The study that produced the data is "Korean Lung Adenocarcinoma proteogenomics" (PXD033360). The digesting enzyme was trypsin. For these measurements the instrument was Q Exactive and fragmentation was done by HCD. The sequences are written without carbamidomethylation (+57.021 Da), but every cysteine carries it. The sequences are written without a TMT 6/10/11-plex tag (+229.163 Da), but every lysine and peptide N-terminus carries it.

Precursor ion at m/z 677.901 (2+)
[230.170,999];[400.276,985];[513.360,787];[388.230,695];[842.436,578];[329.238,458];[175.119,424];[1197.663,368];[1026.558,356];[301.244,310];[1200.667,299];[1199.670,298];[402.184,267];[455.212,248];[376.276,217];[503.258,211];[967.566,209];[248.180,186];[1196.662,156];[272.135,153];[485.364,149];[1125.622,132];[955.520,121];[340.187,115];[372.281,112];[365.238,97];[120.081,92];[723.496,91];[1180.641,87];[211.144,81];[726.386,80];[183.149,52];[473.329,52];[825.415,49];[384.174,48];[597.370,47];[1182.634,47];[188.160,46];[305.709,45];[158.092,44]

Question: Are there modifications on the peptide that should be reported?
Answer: No.

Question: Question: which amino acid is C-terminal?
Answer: Arginine, written R.

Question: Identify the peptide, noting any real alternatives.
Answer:
1. VAIPIEDVNR [confident, 99%]

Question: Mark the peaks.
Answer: y1-NH3 158.092; y1 175.119; int IP-CO 183.149; int IP 211.144; tag ion 230.170; y2-NH3 272.135; a1 301.244; b1 329.238; int PIE 340.187; a2 372.281; y3 388.230; b2 400.276; int PIED 455.212; a3 485.364; y4 503.258; b3 513.360; b5 723.496; y7-NH3 825.415; y7 842.436; y8 955.520; b7 967.566; y9 1026.558

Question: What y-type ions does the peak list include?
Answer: y1, y3, y4, y7, y8 and y9.

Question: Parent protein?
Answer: Dedicator of cytokinesis protein 1 (DOCK1, Q14185), residues 497 to 506.